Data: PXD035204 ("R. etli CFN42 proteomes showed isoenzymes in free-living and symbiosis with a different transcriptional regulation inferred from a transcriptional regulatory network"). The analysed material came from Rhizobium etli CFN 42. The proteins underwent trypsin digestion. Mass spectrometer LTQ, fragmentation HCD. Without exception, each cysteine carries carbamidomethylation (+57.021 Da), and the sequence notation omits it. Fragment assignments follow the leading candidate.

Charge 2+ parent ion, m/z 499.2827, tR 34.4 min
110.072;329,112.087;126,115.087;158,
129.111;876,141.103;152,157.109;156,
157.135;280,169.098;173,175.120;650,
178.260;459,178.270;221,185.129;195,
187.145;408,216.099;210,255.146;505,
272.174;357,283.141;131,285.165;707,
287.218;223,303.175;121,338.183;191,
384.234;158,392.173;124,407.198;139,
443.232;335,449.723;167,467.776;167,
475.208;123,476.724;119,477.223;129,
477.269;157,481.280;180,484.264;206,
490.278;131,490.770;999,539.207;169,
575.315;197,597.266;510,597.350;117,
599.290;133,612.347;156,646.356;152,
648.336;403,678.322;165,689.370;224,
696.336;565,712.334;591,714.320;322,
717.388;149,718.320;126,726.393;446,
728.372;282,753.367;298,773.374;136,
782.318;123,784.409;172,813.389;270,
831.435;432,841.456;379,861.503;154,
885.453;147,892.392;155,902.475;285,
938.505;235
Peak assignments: y1 = 175.12; y2 = 272.17; y6 = 728.37; y7 = 841.46; b5 = 612.35; b6 = 726.39; y1-H2O = 157.11; y2-NH3 = 255.15; b4-NH3 = 481.28; p-H2O++ = 490.28; p-NH3++ = 490.77; immonium R-NH3 = 112.09
Potential peptides:
1) RLLDNNPR [firm]
Elemental formula: C41H72N16O13
Monoisotopic mass: 996.5465 Da
Precursor mass error: +4.4 ppm
Bonds covered: 5 of 7
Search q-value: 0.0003
Protein: Probable iron alcohol dehydrogenase protein (RHE_PB00029, Q2K1V8)
Neutral mass: 996.551 Da
Stretches of unproven order: L3-N5